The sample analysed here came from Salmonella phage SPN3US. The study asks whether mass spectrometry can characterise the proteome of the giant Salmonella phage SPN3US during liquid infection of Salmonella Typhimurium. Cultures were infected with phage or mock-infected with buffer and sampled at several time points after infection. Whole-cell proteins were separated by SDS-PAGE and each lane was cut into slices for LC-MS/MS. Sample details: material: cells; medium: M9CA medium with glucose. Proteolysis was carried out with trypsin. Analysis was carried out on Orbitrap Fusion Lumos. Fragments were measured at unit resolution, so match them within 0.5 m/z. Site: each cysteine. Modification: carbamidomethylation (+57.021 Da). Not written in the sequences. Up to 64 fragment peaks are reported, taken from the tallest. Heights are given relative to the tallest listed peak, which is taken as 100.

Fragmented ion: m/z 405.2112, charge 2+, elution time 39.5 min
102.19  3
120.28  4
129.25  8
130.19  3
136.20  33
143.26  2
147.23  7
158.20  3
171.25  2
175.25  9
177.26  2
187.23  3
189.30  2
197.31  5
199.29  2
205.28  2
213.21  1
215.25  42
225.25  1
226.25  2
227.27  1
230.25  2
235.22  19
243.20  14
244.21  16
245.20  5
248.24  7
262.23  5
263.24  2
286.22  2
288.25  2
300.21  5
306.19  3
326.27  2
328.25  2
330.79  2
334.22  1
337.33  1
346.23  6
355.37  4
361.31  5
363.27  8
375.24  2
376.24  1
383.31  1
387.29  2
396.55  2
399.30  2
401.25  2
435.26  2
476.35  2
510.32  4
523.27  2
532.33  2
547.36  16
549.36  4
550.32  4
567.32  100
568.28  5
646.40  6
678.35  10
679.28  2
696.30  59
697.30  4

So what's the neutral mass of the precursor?
It comes to 808.408 Da, via (m/z − 1.00728) × 2.

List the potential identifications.
IEGFTSR
Est. probability: 99%

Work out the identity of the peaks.
120.28  Imm-F
158.20  y1-17
175.25  y1
215.25  a2
243.20  b2
244.21  y2-18
262.23  y2
300.21  b3
346.23  y3-17
363.27  y3
510.32  y4
549.36  y5-18
567.32  y5
568.28  y5 13C
678.35  y6-18
696.30  y6
697.30  y6 13C

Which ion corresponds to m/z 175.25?
m/z 175.25 is due to y1, that is, the last residue (R), charge 1+.

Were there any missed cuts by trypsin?
None were missed.